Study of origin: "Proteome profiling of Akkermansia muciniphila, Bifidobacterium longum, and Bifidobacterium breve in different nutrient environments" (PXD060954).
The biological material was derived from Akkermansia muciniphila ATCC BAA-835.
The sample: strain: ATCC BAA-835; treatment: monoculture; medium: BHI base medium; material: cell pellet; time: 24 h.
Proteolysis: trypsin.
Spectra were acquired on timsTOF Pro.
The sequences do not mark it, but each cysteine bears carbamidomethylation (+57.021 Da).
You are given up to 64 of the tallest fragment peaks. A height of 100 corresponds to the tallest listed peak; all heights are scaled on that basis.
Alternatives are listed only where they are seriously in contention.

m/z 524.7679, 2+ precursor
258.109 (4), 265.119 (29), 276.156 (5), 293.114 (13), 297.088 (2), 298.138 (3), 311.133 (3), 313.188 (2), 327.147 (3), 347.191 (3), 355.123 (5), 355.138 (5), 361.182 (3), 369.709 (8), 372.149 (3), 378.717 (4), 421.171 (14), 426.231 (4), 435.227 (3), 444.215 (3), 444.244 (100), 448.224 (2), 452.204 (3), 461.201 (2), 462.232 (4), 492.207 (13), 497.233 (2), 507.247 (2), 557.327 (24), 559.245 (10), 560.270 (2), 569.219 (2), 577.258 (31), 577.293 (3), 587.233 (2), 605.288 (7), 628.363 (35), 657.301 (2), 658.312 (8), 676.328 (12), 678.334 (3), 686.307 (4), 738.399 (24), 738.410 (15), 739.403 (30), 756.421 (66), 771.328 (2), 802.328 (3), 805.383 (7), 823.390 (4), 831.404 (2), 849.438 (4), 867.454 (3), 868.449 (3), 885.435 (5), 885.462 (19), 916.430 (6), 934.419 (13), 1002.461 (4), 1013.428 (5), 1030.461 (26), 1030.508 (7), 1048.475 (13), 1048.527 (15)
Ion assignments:
276.156: y(2) +EK
347.191: y(3) +A
444.244: y(4) +P
557.327: y(5) +I
628.363: y(6) +A
756.421: y(7) +Q
378.717: y(7)²⁺
885.462: y(8) +E
293.114: b(2) +YE
421.171: b(3) +Q
492.207: b(4) +A
605.288: b(5) +I
426.231: y(4)-H2O
738.410: y(7)-H2O
739.403: y(7)-NH3
369.709: y(7)-H2O²⁺
867.454: y(8)-H2O
868.449: y(8)-NH3
265.119: a(2)
577.293: a(5)
1048.527: prec
258.109: int EQ
298.138: int PAE
313.188: int QAI
Suggested sequence: YEQAIPAEK
ID confidence: secure, 99%
Modified residues: none
Monoisotopic mass: 1047.5237 Da
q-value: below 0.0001
Protein's organism: Akkermansia muciniphila
Precursor neutral mass: 1047.521 Da